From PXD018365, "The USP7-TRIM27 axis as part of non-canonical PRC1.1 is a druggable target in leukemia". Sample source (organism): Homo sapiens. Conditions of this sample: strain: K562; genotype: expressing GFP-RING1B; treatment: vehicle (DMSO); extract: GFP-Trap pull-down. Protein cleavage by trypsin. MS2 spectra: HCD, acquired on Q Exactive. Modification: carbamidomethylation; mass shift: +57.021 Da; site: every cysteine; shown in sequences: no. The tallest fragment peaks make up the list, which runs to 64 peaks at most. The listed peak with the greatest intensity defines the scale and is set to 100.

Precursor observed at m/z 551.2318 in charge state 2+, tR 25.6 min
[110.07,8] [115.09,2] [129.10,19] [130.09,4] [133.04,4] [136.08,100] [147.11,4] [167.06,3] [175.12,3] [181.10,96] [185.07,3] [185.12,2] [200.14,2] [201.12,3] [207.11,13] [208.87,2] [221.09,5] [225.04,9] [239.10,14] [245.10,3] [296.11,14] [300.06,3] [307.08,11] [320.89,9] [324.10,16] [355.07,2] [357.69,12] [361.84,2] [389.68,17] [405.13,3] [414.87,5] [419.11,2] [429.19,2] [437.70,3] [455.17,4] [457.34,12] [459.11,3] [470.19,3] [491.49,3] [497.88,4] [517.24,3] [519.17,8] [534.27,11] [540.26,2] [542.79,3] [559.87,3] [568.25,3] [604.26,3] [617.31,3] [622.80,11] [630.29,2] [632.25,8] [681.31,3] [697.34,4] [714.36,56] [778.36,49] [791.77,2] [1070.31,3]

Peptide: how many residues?
It contains 8 residues.

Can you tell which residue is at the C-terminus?
K = lysine.

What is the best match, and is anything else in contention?
- YCPM[+15.9949]CNIK [near certain]

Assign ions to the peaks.
129.10,y1-H2O
130.09,y1-NH3
133.04,imm(C(cam))
136.08,imm(Y)
147.11,y1
296.11,a2
324.10,b2
357.69,y6-CH4SO^2+
389.68,y6^2+
405.13,internal-CPM[+15.9949]
517.24,y4-NH3
519.17,internal-PM[+15.9949]CN
534.27,y4
617.31,y5-CH4SO
632.25,internal-PM[+15.9949]CNI
681.31,y5
714.36,y6-CH4SO
778.36,y6